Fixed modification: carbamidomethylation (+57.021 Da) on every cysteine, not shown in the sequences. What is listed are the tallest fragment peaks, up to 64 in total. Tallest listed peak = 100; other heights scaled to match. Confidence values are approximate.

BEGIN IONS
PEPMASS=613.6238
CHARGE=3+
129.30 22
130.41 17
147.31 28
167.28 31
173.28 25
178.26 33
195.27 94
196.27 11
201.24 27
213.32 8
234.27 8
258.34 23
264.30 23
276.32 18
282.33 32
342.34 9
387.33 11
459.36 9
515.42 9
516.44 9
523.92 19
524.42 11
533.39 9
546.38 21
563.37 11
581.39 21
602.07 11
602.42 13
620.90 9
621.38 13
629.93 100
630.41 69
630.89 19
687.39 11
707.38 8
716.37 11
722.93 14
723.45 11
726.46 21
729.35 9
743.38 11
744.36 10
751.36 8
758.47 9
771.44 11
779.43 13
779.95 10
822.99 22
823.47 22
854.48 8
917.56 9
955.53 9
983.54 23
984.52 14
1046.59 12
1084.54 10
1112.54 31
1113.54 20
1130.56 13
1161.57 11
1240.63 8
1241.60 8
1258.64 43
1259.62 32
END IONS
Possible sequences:
- GHSLADPDELRDQEEK (confidence 99%)
Chemical formula: C75H119N23O31 | Precursor error: +2.9 ppm | Cleavages seen: 11 of 15 | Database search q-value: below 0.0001 | Taxon: Trichodesmium erythraeum | Residues whose order the peaks leave open: G1-H2, L10-D12, Q13-E14
Peak labels: {"y1 +K": 147.31, "y2 +E": 276.32, "y4 +QE": 533.39, "y7 +LRD": 917.56, "y8 +E": 1046.59, "y8²⁺": 523.92, "y9 +D": 1161.57, "y10 +P": 1258.64, "y10²⁺": 629.93, "y11²⁺ +D": 687.39, "y12²⁺ +A": 722.93, "y13²⁺ +L": 779.43, "y14²⁺ +S": 822.99, "b2 +GH": 195.27, "b3 +S": 282.33, "y3-H2O": 387.33, "y10-H2O": 1240.63, "b3-H2O": 264.30, "b6-H2O": 563.37, "a2": 167.28, "b6 or y9²⁺": 581.39, "y10+i": 1259.62}

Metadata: This sample is of Trichodesmium erythraeum IMS101 origin. The sample: strain: IMS101. The peptides result from digestion with trypsin. Analysis was carried out on Orbitrap Fusion. Low-resolution MS/MS; allow 0.5 m/z on fragment masses.